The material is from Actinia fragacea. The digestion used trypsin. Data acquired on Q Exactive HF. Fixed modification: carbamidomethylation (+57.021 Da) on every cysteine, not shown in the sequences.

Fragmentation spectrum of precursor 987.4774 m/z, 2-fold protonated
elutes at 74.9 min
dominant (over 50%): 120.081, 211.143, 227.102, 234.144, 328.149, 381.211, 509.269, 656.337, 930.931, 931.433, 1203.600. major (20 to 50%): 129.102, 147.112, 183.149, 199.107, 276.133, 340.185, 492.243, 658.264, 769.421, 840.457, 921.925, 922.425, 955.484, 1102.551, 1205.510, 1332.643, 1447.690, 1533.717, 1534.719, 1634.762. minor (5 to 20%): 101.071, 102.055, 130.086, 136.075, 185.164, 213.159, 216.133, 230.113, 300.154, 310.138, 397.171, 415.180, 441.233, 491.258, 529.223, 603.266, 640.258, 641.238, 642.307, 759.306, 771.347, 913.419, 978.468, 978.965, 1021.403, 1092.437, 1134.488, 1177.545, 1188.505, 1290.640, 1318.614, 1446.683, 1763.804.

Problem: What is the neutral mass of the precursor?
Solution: The expression (m/z − 1.00728) × 2 evaluates to 1972.940 Da.

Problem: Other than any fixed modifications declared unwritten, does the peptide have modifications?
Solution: No reportable modification.

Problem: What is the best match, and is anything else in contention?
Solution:
  IPETSNETFDALFQFSK - almost certain

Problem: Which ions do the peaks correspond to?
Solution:
| m/z | ion |
|---|---|
| 147.11 | y1 |
| 234.14 | y2 |
| 381.21 | y3 |
| 509.27 | y4 |
| 656.34 | y5 |
| 769.42 | y6 |
| 840.46 | y7 |
| 955.48 | y8 |
| 1102.55 | y9 |
| 1203.60 | y10 |
| 1332.64 | y11 |
| 1446.68 | y12 |
| 1533.72 | y13 |
| 1634.76 | y14 |
| 1763.80 | y15 |
| 930.93 | y16^2 |
| 211.14 | b2 |
| 340.19 | b3 |
| 441.23 | b4 |
| 642.31 | b6 |
| 771.35 | b7 |
| 1134.49 | b10 |
| 1318.61 | b12 |
| 129.10 | y1-H2O |
| 130.09 | y1-NH3 |
| 216.13 | y2-H2O |
| 491.26 | y4-H2O |
| 492.24 | y4-NH3 |
| 921.93 | y16-H2O^2 |
| 922.43 | y16-NH3^2 |
| 1188.51 | b11-NH3 |
| 183.15 | a2 |
| 978.47 | parent-H2O^2 |
| 978.97 | parent-NH3^2 |
| 199.11 | int. PE-CO |
| 227.10 | int. PE |
| 276.13 | int. FQ |
| 300.15 | int. DAL |
| 310.14 | int. PET-H2O |
| 328.15 | int. PET |
| 415.18 | int. PETS |
| 529.22 | int. PETSN |
| 658.26 | int. PETSNE |
| 101.07 | Q immonium |
| 102.06 | E immonium |
| 120.08 | F immonium |
| 931.43 | y16^2 13C |
| 1447.69 | y12 13C |
| 1534.72 | y13 13C |

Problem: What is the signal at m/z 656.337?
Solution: The peak at m/z 656.337 is assigned to y5, which represents the last 5 residues (FQFSK), charge 1+.

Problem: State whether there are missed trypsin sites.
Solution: No missed cleavages.

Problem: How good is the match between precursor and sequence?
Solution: A theoretical m/z of 987.4782 puts the error at -0.8 ppm.

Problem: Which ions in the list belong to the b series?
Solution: b2, b3, b4, b6, b7, b10 and b12.